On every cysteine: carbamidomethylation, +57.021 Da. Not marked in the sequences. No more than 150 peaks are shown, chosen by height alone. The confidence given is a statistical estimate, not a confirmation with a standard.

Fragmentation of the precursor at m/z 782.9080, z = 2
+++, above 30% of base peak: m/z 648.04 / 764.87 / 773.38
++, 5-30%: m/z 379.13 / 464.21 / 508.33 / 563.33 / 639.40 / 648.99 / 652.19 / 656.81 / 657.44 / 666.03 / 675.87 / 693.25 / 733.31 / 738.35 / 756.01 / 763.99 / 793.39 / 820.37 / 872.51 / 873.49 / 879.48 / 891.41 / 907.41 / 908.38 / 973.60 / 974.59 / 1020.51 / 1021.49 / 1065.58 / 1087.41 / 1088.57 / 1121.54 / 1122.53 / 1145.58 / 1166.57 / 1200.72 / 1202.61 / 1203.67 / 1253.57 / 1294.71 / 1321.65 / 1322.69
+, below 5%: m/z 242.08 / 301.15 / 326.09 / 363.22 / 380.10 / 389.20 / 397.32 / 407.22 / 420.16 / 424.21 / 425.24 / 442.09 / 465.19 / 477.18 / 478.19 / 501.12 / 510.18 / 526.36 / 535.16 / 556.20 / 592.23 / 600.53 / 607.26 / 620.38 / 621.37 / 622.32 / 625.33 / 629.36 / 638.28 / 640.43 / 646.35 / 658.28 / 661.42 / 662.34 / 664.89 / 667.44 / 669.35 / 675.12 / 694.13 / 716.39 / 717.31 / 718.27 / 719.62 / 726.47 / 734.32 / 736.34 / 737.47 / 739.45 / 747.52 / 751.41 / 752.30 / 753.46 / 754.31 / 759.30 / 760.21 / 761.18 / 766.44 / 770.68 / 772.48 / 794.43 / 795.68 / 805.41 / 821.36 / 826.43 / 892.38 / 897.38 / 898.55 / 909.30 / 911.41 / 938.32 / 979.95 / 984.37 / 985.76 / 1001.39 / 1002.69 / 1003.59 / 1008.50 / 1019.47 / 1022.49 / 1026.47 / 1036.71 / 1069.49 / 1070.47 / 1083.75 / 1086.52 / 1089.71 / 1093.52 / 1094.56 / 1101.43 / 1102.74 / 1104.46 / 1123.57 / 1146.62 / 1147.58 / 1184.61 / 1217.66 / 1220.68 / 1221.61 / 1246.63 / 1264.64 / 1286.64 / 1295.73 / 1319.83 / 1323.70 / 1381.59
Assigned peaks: 301.15 y3; 420.16 b4; 464.21 y4; 477.18 b5; 563.33 y5; 592.23 b6; 656.81 y13-H2O^2; 662.34 y6; 666.03 y13^2; 693.25 b7; 694.13 b7 iso1; 872.51 y8; 873.49 y8 iso1; 973.60 y9; 974.59 y9 iso1; 1088.57 y10; 1089.71 y10 iso1; 1145.58 y11; 1146.62 y11 iso1; 1184.61 y12-H2O; 1202.61 y12; 1203.67 y12 iso1; 1246.63 b12-H2O; 1264.64 b12; 1321.65 b13; 1322.69 b13 iso1
First choice: SFQGGDTPLVVYGPK (0.99)
Calculated monoisotopic mass: 1563.7933 Da
Error: +5.2 ppm
Explained intensity: 23%
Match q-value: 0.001
Protein match: Ribonuclease Z (rnz, A0A7W0BWF6)
Neutral mass: 1563.801 Da

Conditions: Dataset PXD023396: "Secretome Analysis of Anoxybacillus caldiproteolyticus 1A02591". Species sampled: Thermaerobacillus caldiproteolyticus. Secreted proteases of a thermophilic deep-sea hydrothermal vent bacterium were surveyed to understand its role in organic nitrogen degradation. The strain was grown in casein medium and the culture supernatant proteome was analysed in a single run. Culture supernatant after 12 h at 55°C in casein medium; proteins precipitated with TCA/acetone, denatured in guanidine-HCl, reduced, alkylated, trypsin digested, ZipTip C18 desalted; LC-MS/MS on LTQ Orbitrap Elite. The sample: strain: 1A02591; material: culture supernatant (secretome); medium: casein medium (0.3% casein, 0.2% yeast extract, artificial seawater, pH 7.5); time: 12 h growth at 55°C; extract: TCA/acetone precipitated proteins, trypsin digest; genome: JAEILW000000000. The sample was digested using trypsin. Fragmentation by CID; spectra measured on LTQ Orbitrap Elite. Fragment tolerance: 0.5 m/z.